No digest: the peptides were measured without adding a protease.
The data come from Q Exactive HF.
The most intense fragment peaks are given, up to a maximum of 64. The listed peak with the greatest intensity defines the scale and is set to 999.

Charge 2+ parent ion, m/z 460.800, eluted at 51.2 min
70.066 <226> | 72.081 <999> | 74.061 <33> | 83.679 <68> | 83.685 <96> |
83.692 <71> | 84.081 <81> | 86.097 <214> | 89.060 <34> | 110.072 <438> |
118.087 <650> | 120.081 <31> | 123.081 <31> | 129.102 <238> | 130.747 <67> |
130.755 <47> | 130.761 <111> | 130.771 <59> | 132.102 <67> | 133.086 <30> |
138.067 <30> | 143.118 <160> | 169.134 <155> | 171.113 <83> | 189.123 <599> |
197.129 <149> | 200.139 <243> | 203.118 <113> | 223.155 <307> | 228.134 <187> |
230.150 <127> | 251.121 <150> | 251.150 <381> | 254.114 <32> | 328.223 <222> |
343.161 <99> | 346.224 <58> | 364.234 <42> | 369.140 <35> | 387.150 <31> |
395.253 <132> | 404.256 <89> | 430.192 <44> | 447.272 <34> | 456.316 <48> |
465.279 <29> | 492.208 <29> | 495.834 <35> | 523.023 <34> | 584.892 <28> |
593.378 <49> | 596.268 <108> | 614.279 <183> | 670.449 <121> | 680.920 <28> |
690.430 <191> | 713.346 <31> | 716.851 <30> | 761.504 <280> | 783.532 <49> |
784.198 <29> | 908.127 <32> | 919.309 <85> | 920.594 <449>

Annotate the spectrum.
{"72.081": "Imm-V", "920.594": "precursor", "110.072": "Imm-H", "251.150": "b2", "223.155": "a2", "70.066": "Imm-P", "328.223": "y3", "86.097": "Imm-L/I", "690.430": "b6", "169.134": "PV-CO internal", "197.129": "PV internal", "395.253": "b7++", "230.150": "TK internal", "670.449": "y6", "84.081": "Imm-K-NH3", "132.102": "y1", "346.224": "b3-H2O", "593.378": "b5", "783.532": "y7", "456.316": "y4", "364.234": "b3", "447.272": "b4-H2O", "74.061": "Imm-T", "465.279": "b4"}

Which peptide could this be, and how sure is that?
HLITKPVL, 0.99

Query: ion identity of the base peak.
Assignment for m/z 72.081: Imm-V, i.e. the immonium ion of valine.

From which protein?
Bifunctional glutamate/proline--tRNA ligase (EPRS1, P07814), residues 628 to 635.

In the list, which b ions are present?
b2, b3, b4, b5, b6 and b7.